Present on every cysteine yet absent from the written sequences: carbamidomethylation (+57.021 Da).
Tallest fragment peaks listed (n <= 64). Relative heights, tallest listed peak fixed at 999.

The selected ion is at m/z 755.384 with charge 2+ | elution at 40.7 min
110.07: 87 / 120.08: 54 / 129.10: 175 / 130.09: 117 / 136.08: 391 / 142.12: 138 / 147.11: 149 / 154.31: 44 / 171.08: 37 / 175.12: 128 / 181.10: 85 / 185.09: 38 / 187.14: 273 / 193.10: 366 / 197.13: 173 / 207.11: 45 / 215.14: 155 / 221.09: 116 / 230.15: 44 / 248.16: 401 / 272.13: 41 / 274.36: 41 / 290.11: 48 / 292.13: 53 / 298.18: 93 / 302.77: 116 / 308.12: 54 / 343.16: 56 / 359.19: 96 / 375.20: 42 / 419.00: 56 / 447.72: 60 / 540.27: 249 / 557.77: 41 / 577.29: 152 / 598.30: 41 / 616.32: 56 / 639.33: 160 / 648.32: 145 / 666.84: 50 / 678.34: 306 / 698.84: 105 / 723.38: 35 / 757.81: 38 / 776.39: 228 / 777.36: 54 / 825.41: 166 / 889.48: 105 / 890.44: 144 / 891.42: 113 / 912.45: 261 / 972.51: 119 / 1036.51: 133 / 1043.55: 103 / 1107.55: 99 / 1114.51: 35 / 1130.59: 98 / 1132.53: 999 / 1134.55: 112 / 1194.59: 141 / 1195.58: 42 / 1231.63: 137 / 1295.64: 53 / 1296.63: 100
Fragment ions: y1 147.11, y2 248.16, y4 540.27, y5 639.33, y6 776.39, y7 889.48, y8 1036.51, y9 1107.55, y10 1194.59, y11 1295.64, y11^2 648.32, y12^2 698.84, b2 215.14, y1-H2O 129.10, y1-NH3 130.09, y2-H2O 230.15, y3-H2O 359.19, y8-CH4SO 972.51, y9-CH4SO 1043.55, y10-CH4SO 1130.59, y11-CH4SO 1231.63, y11-CH4SO^2 616.32, y12-CH4SO^2 666.84, b2-H2O 197.13, b3-H2O 298.18, a2 187.14, p-CH4SO^2 723.38, Imm-H 110.07, Imm-Y 136.08
Suggested sequence: ITTSAM(ox)LHVYETK
Certainty: 99%
Modified residues: oxidation on M6
Theoretical neutral mass: 1508.7545 Da
Cleavages seen: 11 of 12
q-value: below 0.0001
Source protein: Stretchin-Mlck, isoform R (Strn-Mlck, A1ZA73)
Taxon: Drosophila melanogaster
Precursor neutral mass: 1508.753 Da

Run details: Species of origin: Drosophila melanogaster. The digestion used trypsin. How were the spectra acquired? On Q Exactive HF, using HCD.